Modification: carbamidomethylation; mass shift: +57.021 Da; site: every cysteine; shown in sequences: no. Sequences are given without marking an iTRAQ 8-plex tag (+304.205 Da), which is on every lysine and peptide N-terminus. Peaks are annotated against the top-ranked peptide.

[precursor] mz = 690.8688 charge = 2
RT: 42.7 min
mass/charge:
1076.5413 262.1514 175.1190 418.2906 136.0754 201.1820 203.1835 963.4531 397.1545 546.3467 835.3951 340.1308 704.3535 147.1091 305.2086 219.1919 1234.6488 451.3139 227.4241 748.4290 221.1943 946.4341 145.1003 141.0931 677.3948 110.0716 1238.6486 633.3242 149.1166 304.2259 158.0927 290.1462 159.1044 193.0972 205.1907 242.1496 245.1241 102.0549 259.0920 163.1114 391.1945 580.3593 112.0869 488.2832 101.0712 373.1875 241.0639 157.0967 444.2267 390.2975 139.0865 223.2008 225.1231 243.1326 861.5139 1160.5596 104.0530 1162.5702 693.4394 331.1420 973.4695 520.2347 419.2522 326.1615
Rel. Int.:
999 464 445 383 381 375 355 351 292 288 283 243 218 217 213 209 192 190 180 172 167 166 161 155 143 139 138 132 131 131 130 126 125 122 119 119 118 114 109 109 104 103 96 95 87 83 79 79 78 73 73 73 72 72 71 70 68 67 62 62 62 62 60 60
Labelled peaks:
101.07  Imm-Q
102.05  Imm-E
104.05  Imm-M
112.09  Imm-R-NH3
158.09  y_1-NH3
175.12  y_1
245.12  y_2-NH3
262.15  y_2
331.14  int(QMA)
373.19  y_3-H2O
390.30  a_1
391.19  y_3
418.29  b_1
444.23  int(QMAL)
520.23  y_4
546.35  b_2
633.32  y_5
677.39  b_3
704.35  y_6
748.43  b_4
835.40  y_7
861.51  b_5
946.43  y_8-NH3
963.45  y_8
Hits: {"LQMALEESR": "highly likely"}
Elemental formula: C51[13C]7H101N16[15N]O19S | Monoisotopic mass: 1379.7386 Da | Share of listed intensity explained: 38% | Bond coverage: 8 of 8

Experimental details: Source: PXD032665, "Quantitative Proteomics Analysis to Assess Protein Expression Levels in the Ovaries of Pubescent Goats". The sample was taken from Capra hircus. Sample conditions: strain: Anhui white goat; material: ovary; itraq mix: prepubertal and pubertal ovaries. Proteins were subjected to digestion with trypsin. The instrument used was Q Exactive HF.